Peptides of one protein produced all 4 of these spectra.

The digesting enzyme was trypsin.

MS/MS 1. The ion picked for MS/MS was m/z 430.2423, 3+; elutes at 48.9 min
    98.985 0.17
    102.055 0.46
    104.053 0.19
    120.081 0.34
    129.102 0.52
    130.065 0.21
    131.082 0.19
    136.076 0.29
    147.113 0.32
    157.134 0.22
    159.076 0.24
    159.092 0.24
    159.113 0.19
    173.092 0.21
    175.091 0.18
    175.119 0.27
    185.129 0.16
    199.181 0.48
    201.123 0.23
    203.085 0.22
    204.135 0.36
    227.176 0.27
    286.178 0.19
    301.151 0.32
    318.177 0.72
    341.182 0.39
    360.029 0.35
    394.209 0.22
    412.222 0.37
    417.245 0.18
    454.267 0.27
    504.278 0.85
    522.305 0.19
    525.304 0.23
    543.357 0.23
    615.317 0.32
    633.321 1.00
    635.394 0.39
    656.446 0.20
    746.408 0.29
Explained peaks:
mz,ion
147.113,y1
204.135,y2
318.177,y3
417.245,y4
504.278,y5
633.321,y6
746.408,y7
159.076,b2
129.102,y1-H2O
301.151,y3-NH3
341.182,b4-H2O
412.222,b5-H2O
525.304,b6-H2O
131.082,a2
157.134,int. AL-CO
173.092,int. TA
185.129,int. AL
199.181,int. LI-CO
201.123,int. VT
227.176,int. LI
286.178,int. TAL
102.055,imm. E
Possible identities:
1. ASVTALIESVNGK 99%

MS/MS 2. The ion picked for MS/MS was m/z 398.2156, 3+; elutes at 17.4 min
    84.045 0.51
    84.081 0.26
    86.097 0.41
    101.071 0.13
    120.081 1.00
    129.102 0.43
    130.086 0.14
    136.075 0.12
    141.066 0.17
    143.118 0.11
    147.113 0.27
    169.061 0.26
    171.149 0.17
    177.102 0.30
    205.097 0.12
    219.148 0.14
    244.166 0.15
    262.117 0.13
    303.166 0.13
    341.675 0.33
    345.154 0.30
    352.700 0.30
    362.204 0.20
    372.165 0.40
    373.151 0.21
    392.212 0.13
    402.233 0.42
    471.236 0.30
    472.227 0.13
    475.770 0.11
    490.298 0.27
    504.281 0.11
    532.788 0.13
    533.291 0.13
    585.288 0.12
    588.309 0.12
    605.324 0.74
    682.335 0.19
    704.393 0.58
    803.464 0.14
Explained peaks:
mz,ion
147.113,y1
362.204,y3
490.298,y4
605.324,y5
303.166,y5 2+
704.393,y6
352.700,y6 2+
803.464,y7
402.233,y7 2+
475.770,y8 2+
504.281,y9 2+
532.788,y10 2+
588.309,b6
129.102,y1-H2O
130.086,y1-NH3
169.061,b2-NH3
372.165,b4-H2O
373.151,b4-NH3
471.236,b5-H2O
472.227,b5-NH3
101.071,a1
392.212,precursor-H2O 3+
177.102,int. GF-CO
205.097,int. GF
262.117,int. GGF
84.045,imm. Q-NH3
84.081,imm. K-NH3
120.081,imm. F
533.291,y10 2+ isotope
Possible identities:
1. QGGFVVDKNTK 99%

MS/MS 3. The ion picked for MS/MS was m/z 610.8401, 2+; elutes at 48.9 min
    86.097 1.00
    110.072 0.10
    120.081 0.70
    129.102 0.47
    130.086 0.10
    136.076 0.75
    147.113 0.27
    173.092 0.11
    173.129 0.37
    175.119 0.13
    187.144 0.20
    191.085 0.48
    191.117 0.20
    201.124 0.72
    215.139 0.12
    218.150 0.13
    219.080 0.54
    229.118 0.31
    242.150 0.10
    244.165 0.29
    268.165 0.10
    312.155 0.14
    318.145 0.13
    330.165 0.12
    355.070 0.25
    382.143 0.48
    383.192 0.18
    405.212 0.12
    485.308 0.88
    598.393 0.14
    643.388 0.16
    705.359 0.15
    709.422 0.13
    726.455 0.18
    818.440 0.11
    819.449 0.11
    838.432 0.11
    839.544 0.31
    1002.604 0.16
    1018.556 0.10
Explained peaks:
mz,ion
147.113,y1
218.150,y2
485.308,y5
598.393,y6
726.455,y7
839.544,y8
1002.604,y9
219.080,b2
382.143,b3
129.102,y1-H2O
130.086,y1-NH3
201.124,y2-NH3
709.422,y7-NH3
318.145,b3-CH4SO
191.085,a2
242.150,int. LQ
268.165,int. IPG
405.212,int. YLQ
86.097,imm. L/I
136.076,imm. Y
Possible identities:
1. M(ox)AYLQIPGIAK 99%

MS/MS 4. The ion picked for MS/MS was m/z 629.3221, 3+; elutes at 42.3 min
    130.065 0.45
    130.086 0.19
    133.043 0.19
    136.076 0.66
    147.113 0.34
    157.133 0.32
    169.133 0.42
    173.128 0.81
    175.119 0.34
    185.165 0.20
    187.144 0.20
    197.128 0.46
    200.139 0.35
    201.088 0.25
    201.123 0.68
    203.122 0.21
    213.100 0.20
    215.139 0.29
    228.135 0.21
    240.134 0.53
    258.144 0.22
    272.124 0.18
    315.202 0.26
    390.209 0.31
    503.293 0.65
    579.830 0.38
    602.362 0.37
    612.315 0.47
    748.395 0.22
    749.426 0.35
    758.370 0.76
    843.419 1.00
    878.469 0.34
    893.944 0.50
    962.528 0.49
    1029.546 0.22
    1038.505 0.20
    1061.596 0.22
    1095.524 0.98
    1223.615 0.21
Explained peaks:
mz,ion
175.119,y1
390.209,y3
503.293,y4
602.362,y5
749.426,y6
878.469,y7
1038.505,y8
1095.524,y9
1223.615,y10
612.315,y10 2+
758.370,y12 2+
843.419,y14 2+
893.944,y15 2+
201.123,b2
258.144,b3
240.134,b3-H2O
173.128,a2
133.043,imm. C(cam)
136.076,imm. Y
Possible identities:
1. VTGLYEKGC(cam)EFVLQSR 99%

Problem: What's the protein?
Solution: Calcium-activated chloride channel regulator 1 (CLCA1, A8K7I4, Homo sapiens).

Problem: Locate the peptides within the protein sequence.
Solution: VTGLYEKGCEFVLQSR (215-230), QGGFVVDKNTK (539-549), MAYLQIPGIAK (550-560), ASVTALIESVNGK (624-636).

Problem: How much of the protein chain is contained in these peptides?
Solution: 51 of 914 amino acid residues (6%).